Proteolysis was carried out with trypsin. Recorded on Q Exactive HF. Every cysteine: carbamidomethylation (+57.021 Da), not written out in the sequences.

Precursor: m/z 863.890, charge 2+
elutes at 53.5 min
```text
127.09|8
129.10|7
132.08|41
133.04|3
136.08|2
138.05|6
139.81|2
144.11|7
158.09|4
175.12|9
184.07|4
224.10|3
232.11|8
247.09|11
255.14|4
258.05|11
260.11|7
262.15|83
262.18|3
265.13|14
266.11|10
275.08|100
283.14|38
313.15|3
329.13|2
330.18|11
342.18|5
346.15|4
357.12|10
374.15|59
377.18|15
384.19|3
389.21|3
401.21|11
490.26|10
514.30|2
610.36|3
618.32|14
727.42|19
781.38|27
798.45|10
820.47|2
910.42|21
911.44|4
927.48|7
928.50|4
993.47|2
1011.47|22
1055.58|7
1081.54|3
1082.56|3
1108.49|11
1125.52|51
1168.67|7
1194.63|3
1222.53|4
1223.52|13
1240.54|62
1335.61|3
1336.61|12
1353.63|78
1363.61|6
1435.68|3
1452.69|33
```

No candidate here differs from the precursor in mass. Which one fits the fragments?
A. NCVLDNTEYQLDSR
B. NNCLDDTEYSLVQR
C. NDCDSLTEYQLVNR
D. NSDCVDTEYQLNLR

A
Totals of matched b and y ions: 14 for A, 1 for B, 1 for C and 1 for D.

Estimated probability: 99%
Labelled peaks:
275.08 → b2
262.15 → y2
1353.63 → y11
1240.54 → y10
374.15 → b3
1125.52 → y9
1452.69 → y12
781.38 → y6
1011.47 → y8
910.42 → y7
377.18 → y3
618.32 → y5
1223.52 → y10-NH3
1108.49 → y9-NH3
247.09 → a2
258.05 → b2-NH3
357.12 → b3-NH3
490.26 → y4
175.12 → y1
232.11 → internal CV-CO
260.11 → internal CV
158.09 → y1-NH3
1222.53 → y10-H2O
346.15 → a3
133.04 → immonium C(cam)
1435.68 → y12-NH3
1335.61 → y11-H2O
136.08 → immonium Y